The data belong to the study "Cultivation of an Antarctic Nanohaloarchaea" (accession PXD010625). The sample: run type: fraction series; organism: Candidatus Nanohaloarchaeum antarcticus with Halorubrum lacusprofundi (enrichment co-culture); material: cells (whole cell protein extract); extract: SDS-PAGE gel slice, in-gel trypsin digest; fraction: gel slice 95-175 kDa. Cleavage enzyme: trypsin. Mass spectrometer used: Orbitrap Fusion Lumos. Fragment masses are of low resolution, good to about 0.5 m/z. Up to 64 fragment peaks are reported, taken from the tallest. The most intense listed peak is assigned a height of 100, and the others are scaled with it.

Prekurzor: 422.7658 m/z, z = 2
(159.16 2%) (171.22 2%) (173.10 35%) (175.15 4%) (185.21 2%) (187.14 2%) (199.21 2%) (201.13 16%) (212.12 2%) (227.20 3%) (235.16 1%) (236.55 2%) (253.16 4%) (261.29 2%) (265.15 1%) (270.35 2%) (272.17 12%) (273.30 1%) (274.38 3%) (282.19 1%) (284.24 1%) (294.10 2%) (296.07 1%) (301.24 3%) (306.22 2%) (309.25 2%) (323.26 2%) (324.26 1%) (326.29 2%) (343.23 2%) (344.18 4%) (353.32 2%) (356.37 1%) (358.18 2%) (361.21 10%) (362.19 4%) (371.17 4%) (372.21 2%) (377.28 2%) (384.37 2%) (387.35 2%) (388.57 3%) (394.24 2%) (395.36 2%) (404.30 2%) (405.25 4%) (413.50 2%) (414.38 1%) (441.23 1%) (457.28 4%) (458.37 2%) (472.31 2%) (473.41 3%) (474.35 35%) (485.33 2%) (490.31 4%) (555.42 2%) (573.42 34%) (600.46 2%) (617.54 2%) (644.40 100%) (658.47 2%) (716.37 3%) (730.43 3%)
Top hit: SLAVLSVR (near certain)
Modified residues: none; Explained intensity: 71%; Precursor neutral mass: 843.517 Da; Order not fixed by the main ion series: S1-L2, S6-V7
Fragment matches: 173.10 = a2, 175.15 = y1, 201.13 = b2, 272.17 = b3, 344.18 = y3-17, 361.21 = y3, 371.17 = b4, 457.28 = y4-17, 474.35 = y4, 555.42 = y5-18, 573.42 = y5, 644.40 = y6